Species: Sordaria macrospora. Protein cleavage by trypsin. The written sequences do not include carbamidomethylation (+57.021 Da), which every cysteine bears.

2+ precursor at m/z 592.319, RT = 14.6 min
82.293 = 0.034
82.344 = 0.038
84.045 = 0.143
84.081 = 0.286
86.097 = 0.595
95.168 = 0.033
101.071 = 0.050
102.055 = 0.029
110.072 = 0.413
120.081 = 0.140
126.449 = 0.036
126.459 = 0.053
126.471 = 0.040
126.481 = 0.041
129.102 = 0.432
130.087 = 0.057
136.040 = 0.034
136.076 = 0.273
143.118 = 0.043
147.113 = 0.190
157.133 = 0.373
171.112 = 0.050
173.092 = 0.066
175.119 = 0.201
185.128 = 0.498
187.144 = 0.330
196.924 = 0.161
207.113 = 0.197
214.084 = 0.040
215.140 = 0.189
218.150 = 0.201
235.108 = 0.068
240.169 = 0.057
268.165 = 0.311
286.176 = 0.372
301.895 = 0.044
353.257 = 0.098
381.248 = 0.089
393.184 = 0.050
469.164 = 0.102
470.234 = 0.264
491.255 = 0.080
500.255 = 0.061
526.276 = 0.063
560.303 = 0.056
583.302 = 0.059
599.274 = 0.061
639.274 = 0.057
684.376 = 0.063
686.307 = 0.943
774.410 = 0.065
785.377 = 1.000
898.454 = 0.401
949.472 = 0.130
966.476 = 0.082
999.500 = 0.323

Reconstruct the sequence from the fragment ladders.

Since the precursor at m/z 592.319 has charge 2+, its neutral mass is 1182.623 Da.

Take water plus a proton (19.018) as the start and read the y series from the C-terminus:
y1 147.113: +128.095 = K
y2 218.150: +71.037 = A
y4 470.234: +252.084 = maybe D + H; order not shown
y5 599.274: +129.040 = E
y6 686.307: +87.033 = S
y7 785.377: +99.070 = V
y8 898.454: +113.077 = L/I
y9 999.500: +101.046 = T
Delta mass, final y ion to intact peptide (MH+): 184.13 = maybe A + L/I; order not shown

b series from the N-terminal end, starting value H+ (1.007):
b2 185.128: +184.121 = maybe A + L/I; order not shown
b3 286.176: +101.048 = T
b 966.476: +680.300 = a gap that this step does not resolve
Difference between MH+ less water and the last b ion: 199.14 = maybe A + K; order not shown

Partial sequence: [184.121 Da]TLVSE[252.084 Da]AK. L = Leu or Ile.

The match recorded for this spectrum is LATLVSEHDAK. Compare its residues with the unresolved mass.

LA accounts for the 184.121 gap (calc. 184.121).
HD accounts for the 252.084 gap (calc. 252.086).
The peptide's calculated mass is 1182.624 Da.

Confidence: very strong
Assignments: E-18 immonium 84.045, K-17 immonium 84.081, L/I immonium 86.097, E immonium 102.055, H immonium 110.072, y1-18 129.102, y1-17 130.087, y1 147.113, a2 157.133, internal AT 173.092, b2 185.128, internal TL-28 187.144, internal TL 215.140, y2 218.150, b3-18 268.165, b3 286.176, b4-18 381.248, internal SEHD 469.164, y4 470.234, y9-18(2+) 491.255, y9(2+) 500.255, y5 599.274, y6 686.307, y7 785.377, y8 898.454, b9 966.476, y9 999.500